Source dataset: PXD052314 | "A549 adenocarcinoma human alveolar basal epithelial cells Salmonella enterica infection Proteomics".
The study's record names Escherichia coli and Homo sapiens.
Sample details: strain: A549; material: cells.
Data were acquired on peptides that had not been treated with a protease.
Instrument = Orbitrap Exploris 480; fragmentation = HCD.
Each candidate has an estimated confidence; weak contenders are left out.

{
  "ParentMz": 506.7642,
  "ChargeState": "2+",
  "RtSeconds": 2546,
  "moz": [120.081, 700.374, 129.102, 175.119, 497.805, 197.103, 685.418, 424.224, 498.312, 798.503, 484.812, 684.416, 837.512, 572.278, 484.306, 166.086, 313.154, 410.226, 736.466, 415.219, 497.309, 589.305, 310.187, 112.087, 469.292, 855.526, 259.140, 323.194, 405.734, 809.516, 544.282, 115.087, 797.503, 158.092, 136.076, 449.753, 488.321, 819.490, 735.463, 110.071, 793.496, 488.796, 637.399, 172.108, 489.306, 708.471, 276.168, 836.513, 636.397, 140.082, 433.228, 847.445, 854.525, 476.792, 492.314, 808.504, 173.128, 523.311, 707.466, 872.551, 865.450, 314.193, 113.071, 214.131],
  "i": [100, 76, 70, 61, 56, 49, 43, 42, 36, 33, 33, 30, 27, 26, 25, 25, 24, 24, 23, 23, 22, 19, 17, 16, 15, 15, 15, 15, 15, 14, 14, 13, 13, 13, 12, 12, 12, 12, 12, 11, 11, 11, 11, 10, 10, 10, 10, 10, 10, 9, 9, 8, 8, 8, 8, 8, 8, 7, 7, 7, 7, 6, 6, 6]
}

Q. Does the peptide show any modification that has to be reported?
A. None.

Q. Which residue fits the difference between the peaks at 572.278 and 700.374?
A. The residue mass of lysine (K) is 128.095, which matches the gap of 128.096.

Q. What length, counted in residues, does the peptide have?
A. It contains 9 residues.

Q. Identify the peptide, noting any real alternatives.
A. SDGRGVKFF
Chance of being right: 95%

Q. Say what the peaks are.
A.
  112.09 imm. R-NH3
  120.08 imm. F
  166.09 y_1
  313.15 y_2
  405.73 y_7²⁺
  415.22 b_8-H2O²⁺
  424.22 b_8²⁺
  544.28 a_6
  572.28 b_6
  700.37 b_7
  847.45 b_8

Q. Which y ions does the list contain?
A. y1, y2 and y7.